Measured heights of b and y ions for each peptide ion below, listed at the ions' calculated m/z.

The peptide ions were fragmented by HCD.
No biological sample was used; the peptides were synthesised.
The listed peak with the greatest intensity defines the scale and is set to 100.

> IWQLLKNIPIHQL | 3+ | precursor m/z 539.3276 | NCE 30
132.102=7 [y1]
260.160=10 [y2]
300.171=31 [b2]
304.182=16 [y5 2+]
397.219=40 [y3]
428.229=22 [b3]
448.771=4 [b7 2+]
481.793=7 [y8 2+]
510.303=3 [y4]
538.335=3 [y9 2+]
541.313=13 [b4]
594.877=11 [y10 2+]
607.356=100 [y5]
654.397=10 [b5]
658.906=25 [y11 2+]
720.440=5 [y6]
751.946=38 [y12 2+]
782.492=5 [b6]
834.483=10 [y7]
896.535=33 [b7]
962.578=7 [y8]
1075.662=6 [y9]

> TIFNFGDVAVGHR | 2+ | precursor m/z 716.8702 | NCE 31
175.119=33 [y1]
215.139=61 [b2]
362.207=12 [b3]
369.199=32 [y3]
468.268=13 [y4]
476.250=7 [b4]
536.270=15 [y10 2+]
539.305=40 [y5]
609.804=42 [y11 2+]
638.373=34 [y6]
753.400=12 [y7]
810.422=100 [y8]
894.436=15 [b8]
957.490=67 [y9]
1071.533=44 [y10]
1218.601=62 [y11]

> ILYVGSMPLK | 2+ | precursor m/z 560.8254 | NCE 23
147.113=2 [y1]
227.175=47 [b2]
357.250=5 [y3]
390.239=18 [b3]
447.741=12 [y8 2+]
488.290=2 [y4]
489.307=5 [b4]
504.283=3 [y9 2+]
546.329=1 [b5]
575.322=3 [y5]
632.344=46 [y6]
731.412=31 [y7]
894.475=100 [y8]
1007.559=11 [y9]

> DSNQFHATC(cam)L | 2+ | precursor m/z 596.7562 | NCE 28
132.102=41 [y1]
203.066=31 [b2]
292.133=100 [y2]
317.109=10 [b3]
393.180=10 [y3]
400.670=2 [b7 2+]
438.705=2 [y7 2+]
445.168=17 [b4]
451.194=13 [b8 2+]
464.217=7 [y4]
495.727=6 [y8 2+]
539.243=3 [y9 2+]
592.236=7 [b5]
601.276=26 [y5]
729.295=15 [b6]
748.345=43 [y6]
800.332=20 [b7]
876.403=16 [y7]
901.380=49 [b8]
990.446=22 [y8]
1061.411=18 [b9]

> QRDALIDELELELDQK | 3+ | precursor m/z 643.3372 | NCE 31
147.113=9 [y1]
275.171=33 [y2]
285.167=1 [b2]
292.661=3 [b5 2+]
349.203=4 [b6 2+]
390.198=32 [y3]
400.194=2 [b3]
406.717=19 [b7 2+]
471.231=41 [b4]
503.282=40 [y4]
527.780=6 [b9 2+]
584.315=80 [b5]
592.301=9 [b10 2+]
632.325=47 [y5]
697.399=44 [b6]
713.365=3 [b12 2+]
745.409=73 [y6]
812.426=58 [b7]
874.452=70 [y7]
941.469=100 [b8]
987.536=21 [y8]
1054.553=15 [b9]
1116.578=5 [y9]
1183.595=19 [b10]
1231.605=9 [y10]

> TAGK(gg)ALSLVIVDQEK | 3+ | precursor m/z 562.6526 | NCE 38
147.113=16 [y1]
173.092=19 [b2]
230.114=3 [b3]
276.155=19 [y2]
404.214=24 [y3]
472.251=6 [b4]
519.241=71 [y4]
543.289=10 [b5]
618.309=100 [y5]
656.373=16 [b6]
731.393=93 [y6]
743.405=21 [b7]
830.462=32 [y7]
856.489=24 [b8]
943.546=4 [y8]
955.557=7 [b9]
1030.578=4 [y9]

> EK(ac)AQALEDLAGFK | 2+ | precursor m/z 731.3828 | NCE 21
147.113=14 [y1]
294.181=5 [y2]
300.155=44 [b2]
351.203=26 [y3]
371.193=22 [b3]
422.240=17 [y4]
499.251=10 [b4]
535.324=7 [y5]
546.290=9 [y10 2+]
570.288=13 [b5]
581.809=12 [y11 2+]
650.351=27 [y6]
666.862=10 [y12 2+]
683.372=8 [b6]
779.393=75 [y7]
812.415=4 [b7]
892.477=76 [y8]
927.442=1 [b8]
963.515=100 [y9]
1040.526=1 [b9]
1091.573=60 [y10]
1111.563=5 [b10]
1162.610=92 [y11]
1168.584=1 [b11]
1315.653=3 [b12]

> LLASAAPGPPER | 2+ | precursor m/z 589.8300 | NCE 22
227.175=29 [b2]
298.213=13 [b3]
326.674=2 [y6 2+]
385.245=5 [b4]
456.282=11 [b5]
476.746=11 [y10 2+]
498.267=4 [y4]
527.319=32 [b6]
533.288=4 [y11 2+]
555.289=3 [y5]
624.372=1 [b7]
652.341=100 [y6]
681.393=2 [b8]
723.378=29 [y7]
794.416=12 [y8]
881.448=21 [y9]
952.485=45 [y10]

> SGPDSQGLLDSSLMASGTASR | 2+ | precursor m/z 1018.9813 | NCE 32
145.061=2 [b2]
175.119=22 [y1]
242.114=4 [b3]
262.151=7 [y2]
333.188=10 [y3]
357.140=28 [b4]
434.236=7 [y4]
444.173=11 [b5]
491.257=19 [y5]
534.261=7 [y11 2+]
572.231=7 [b6]
578.289=45 [y6]
629.253=4 [b7]
649.326=46 [y7]
742.337=10 [b8]
780.367=44 [y8]
855.421=10 [b9]
893.451=17 [y9]
946.955=14 [y19 2+]
970.448=4 [b10]
975.465=4 [y20 2+]
980.483=28 [y10]
1067.515=81 [y11]
1182.542=92 [y12]
1295.626=100 [y13]
1408.710=25 [y14]
1465.732=91 [y15]
1593.790=13 [y16]
1680.822=10 [y17]
1795.849=4 [y18]

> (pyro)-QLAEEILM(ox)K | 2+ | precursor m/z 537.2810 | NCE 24
147.113=30 [y1]
225.123=11 [b2]
294.148=37 [y2]
296.160=37 [b3]
389.704=12 [y6 2+]
407.232=67 [y3]
425.223=69 [y7 2+]
481.765=1 [y8 2+]
520.316=59 [y4]
554.246=41 [b5]
649.359=100 [y5]
667.330=25 [b6]
778.401=43 [y6]
780.414=16 [b7]
849.439=12 [y7]
927.449=3 [b8]

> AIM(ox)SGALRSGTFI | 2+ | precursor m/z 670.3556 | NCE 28
132.102=13 [y1]
185.128=54 [b2]
279.170=58 [y2]
332.164=70 [b3]
380.218=3 [y3]
419.196=8 [b4]
437.239=1 [y4]
476.217=8 [b5]
480.750=4 [b10 2+]
524.271=7 [y5]
531.274=12 [b11 2+]
547.254=13 [b6]
578.295=64 [y11 2+]
604.808=8 [b12 2+]
634.837=9 [y12 2+]
660.339=4 [b7]
680.373=29 [y6]
793.457=30 [y7]
816.440=14 [b8]
864.494=22 [y8]
903.472=5 [b9]
921.515=47 [y9]
960.493=6 [b10]
1008.547=100 [y10]
1061.541=25 [b11]
1155.583=41 [y11]
1208.609=7 [b12]